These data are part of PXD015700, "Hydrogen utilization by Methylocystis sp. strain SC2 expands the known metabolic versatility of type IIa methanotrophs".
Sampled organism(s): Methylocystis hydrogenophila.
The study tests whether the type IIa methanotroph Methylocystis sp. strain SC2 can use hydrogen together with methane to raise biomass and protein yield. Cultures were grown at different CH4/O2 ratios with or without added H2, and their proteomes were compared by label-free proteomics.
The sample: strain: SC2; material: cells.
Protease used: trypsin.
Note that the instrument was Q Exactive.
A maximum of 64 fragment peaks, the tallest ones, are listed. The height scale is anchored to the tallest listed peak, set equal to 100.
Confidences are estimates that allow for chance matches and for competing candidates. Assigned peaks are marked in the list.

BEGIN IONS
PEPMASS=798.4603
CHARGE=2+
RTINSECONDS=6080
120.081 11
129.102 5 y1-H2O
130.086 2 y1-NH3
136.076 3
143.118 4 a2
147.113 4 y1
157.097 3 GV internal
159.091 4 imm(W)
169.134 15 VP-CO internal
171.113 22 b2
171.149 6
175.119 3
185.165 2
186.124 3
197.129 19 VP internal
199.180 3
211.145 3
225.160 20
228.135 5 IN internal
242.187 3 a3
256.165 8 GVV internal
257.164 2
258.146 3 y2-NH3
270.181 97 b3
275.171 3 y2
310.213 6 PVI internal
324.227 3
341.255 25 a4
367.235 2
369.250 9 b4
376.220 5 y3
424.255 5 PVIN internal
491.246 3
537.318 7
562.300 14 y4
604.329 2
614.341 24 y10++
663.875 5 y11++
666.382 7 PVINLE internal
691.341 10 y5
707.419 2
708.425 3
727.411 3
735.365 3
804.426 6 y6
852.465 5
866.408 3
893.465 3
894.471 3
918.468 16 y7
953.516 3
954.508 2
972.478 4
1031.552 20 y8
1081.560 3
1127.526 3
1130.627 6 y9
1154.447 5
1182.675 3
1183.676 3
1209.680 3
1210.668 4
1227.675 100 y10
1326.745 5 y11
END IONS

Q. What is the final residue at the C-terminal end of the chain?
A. Lysine, i.e. K.

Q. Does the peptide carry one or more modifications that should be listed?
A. None to report.

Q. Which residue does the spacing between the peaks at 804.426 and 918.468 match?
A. The distance between the peaks is 114.042, which fits the residue mass of asparagine (N), 114.043.

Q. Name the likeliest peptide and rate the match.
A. IGVVPVINLEWTQK - 0.99

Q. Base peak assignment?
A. It is y10 at m/z 1227.675: the last 10 residues (PVINLEWTQK), charge 1+.

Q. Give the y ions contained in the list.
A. y1, y2, y3, y4, y5, y6, y7, y8, y9, y10 and y11.

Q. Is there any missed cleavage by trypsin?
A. None were missed.

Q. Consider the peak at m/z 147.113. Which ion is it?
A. At m/z 147.113: y1, corresponding to the last residue (K), charge 1+.